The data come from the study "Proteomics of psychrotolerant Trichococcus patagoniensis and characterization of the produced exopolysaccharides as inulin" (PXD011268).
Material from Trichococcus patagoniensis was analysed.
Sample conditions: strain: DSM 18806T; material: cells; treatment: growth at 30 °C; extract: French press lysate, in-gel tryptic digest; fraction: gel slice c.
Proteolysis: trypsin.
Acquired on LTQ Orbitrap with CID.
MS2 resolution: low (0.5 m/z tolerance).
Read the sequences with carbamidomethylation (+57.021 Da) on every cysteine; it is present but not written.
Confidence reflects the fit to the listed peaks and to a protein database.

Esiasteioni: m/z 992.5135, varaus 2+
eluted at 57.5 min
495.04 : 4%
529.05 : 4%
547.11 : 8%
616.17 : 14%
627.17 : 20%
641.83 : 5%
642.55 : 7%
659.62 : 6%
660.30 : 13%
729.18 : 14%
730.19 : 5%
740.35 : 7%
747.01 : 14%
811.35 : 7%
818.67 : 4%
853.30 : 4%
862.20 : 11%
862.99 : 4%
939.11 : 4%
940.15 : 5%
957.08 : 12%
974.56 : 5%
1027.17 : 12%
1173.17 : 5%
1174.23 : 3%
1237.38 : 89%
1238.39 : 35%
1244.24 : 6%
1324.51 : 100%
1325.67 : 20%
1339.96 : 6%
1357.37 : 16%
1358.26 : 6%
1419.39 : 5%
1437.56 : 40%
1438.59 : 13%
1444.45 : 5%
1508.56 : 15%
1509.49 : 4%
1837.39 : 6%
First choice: LFSQALSPISEAISDFMK (99%)
Elemental formula: C90H142N20O28S
Error: +5.1 ppm
Share of listed intensity explained: 86%
From protein: PTS system IIC component (Gat family) (C8U37_110108, A0A2T5IK24)
Protein positions: 267-284
Taxon: Trichococcus patagoniensis
Order taken from the database: L1-F2, P8-I9, S10-E11, D15-K18
What each peak is:
- 627.17: y5
- 740.35: y6
- 811.35: y7
- 1027.17: y9
- 1237.38: y11
- 1324.51: y12
- 1437.56: y13
- 1508.56: y14
- 818.67: y15^2
- 862.20: y16^2
- 547.11: b5
- 660.30: b6
- 747.01: b7
- 957.08: b9
- 1244.24: b12
- 1357.37: b13
- 1444.45: b14
- 1419.39: y13-H2O
- 853.30: y16-H2O^2
- 529.05: b5-H2O
- 729.18: b7-H2O
- 1238.39: y11 iso1
- 1325.67: y12 iso1
- 1358.26: b13 iso1
- 1438.59: y13 iso1
- 1509.49: y14 iso1